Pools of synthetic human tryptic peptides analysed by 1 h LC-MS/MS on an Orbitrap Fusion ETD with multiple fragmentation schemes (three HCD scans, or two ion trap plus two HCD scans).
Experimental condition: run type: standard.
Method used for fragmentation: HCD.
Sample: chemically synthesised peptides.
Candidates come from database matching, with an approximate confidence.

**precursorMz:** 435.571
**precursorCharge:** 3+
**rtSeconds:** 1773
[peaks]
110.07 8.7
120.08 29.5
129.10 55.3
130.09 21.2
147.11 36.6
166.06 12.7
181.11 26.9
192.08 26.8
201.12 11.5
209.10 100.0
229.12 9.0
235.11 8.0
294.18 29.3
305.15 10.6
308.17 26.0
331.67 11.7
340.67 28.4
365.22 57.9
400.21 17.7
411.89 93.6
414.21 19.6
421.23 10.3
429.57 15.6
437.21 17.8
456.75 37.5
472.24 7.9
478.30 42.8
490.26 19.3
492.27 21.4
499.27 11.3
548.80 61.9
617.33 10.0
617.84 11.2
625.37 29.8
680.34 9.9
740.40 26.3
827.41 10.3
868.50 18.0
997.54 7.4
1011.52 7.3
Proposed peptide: AHVEKDFIAFK
Match probability: 99%
Monoisotopic mass: 1303.6925 Da
Intensity explained: 86%
Neutral mass: 1303.691 Da
Residues whose order the peaks leave open: none
Peak annotations:
y1 147.11
y2 294.18
y3 365.22
y4 478.30
y5 625.37
y6 740.40
y7 868.50
y8 997.54
y8++ 499.27
y9++ 548.80
y10++ 617.33
y10+++ 411.89
b2 209.10
b3 308.17
b4 437.21
b6 680.34
b6++ 340.67
b7 827.41
b7++ 414.21
b9 1011.52
y1-H2O 129.10
y1-NH3 130.09
y8-H2O++ 490.26
b6-H2O++ 331.67
a2 181.11
precursor-H2O+++ 429.57
int(VE-CO) 201.12
int(VE) 229.12
int(VEKD) 472.24
H immonium 110.07
F immonium 120.08
y10++ 13C 617.84